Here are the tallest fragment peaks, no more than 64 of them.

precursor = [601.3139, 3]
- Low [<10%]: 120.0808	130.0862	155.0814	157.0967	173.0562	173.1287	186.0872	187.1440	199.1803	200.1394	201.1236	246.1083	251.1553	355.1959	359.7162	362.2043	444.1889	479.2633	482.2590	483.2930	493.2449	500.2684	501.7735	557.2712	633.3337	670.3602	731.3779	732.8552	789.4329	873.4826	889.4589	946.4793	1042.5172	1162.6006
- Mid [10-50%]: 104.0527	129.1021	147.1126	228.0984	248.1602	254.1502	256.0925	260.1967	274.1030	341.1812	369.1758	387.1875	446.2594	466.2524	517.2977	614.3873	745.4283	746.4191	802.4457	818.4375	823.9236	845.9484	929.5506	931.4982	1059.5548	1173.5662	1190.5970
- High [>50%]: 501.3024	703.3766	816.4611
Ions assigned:
* 147.1126 = y1
* 362.2043 = y4
* 493.2449 = y5
* 157.0967 = b2
* 130.0862 = y1-NH3
* 129.1021 = a2
* 200.1394 = a3
* 104.0527 = M immonium
Peptide candidates:
* GVAARLQEAADNLMSAGK - uncertain
Looks chimeric with: ISFRELANAGMIPGVTK (3+), giving b2 201.1236, y2 248.1602, y5 501.3024, y6 614.3873, b5 633.3337, y7 745.4283, b6 746.4191, y8 802.4457, y9 873.4826, b8 931.4982, b10 1059.5548, b11 1190.5970

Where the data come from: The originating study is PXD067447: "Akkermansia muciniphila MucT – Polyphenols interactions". The origin of the sample is Akkermansia muciniphila ATCC BAA-835. Sample conditions: strain: MucT (ATCC BAA-835); material: cells; medium: basal medium; treatment: vehicle control; time: 21 h. The digest was prepared with trypsin. Spectra were acquired by HCD fragmentation; the instrument was Orbitrap Exploris 480.